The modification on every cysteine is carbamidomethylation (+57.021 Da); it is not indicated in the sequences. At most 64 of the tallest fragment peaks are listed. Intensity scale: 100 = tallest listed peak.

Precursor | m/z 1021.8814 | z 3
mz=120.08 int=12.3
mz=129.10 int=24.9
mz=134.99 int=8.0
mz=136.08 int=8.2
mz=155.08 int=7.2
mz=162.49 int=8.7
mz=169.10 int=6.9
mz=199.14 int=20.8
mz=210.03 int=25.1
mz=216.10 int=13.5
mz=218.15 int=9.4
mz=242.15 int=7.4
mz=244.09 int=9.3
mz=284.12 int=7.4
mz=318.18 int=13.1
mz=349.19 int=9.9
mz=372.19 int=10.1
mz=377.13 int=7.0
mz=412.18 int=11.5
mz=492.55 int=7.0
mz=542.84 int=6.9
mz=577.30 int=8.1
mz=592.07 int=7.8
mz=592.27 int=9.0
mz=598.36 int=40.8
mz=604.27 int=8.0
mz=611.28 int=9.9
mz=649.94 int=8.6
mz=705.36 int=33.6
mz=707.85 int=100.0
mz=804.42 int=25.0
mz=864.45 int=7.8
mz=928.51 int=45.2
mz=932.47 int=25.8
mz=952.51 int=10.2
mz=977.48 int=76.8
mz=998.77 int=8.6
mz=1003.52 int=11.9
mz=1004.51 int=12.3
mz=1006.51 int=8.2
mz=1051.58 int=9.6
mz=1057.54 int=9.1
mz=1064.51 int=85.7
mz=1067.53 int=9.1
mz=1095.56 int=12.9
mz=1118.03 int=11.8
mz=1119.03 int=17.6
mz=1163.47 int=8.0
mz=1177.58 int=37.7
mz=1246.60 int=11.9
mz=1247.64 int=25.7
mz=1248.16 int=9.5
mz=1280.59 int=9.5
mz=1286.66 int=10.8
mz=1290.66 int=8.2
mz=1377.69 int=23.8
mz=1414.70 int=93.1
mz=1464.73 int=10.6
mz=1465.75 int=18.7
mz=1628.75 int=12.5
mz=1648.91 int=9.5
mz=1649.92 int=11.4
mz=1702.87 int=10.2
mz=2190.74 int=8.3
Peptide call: ATGPLEAQALVKQDLLPADQAQVLNEMAK picked at isotope +1
Match confidence: highly likely
Modifications: none; Theoretical neutral mass: 3061.6118 Da; Backbone bonds with an ion: 11 of 28; Measured neutral mass: 3062.622 Da (M+1 peak)
Fragment annotation: y1-H2O = 129.10; b2-H2O = 155.08; y2 = 218.15; PAD internal = 284.12; y3 = 349.19; KQD internal = 372.19; PADQ internal = 412.18; y5 = 592.27; y6 = 705.36; y13²⁺ = 707.85; y7 = 804.42; y8 = 932.47; b10 = 952.51; y9 = 1003.52; y18²⁺ = 1006.51; b11 = 1051.58; y11 = 1246.60; y13 = 1414.70; b16 = 1648.91; b16 isotope = 1649.92

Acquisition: The sample is from Homo sapiens. Sample conditions: material: UPS1 protein standard spike-in; dose: 600 fmol UPS1; method: Q Exactive shotgun LC-MS/MS. The proteins underwent trypsin digestion. These are HCD spectra.